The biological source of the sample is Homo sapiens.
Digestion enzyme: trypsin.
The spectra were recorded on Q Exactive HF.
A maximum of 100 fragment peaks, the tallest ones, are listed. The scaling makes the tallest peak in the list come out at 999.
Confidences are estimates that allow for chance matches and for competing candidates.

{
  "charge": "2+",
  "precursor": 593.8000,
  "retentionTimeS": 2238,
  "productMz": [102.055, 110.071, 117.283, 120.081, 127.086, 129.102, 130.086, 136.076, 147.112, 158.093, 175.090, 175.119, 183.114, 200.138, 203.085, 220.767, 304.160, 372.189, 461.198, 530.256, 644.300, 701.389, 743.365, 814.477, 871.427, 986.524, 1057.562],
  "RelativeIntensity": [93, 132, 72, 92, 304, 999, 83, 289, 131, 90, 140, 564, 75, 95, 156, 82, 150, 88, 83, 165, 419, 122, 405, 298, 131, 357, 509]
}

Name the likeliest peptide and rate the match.
AMLQVNPEER, 99%

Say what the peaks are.
E immonium at 102.06; y1-NH3+ at 158.09; a2+ at 175.09; y1+ at 175.12; b2+ at 203.09; y2+ at 304.16; y6++ at 372.19; y4+ at 530.26; y5+ at 644.30; y6+ at 743.37; y7+ at 871.43

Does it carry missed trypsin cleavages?
No missed cleavages.

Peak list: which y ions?
y1, y2, y4, y5, y6 and y7.

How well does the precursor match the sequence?
The theoretical value, m/z 593.7979, yields a relative error of +3.6 ppm.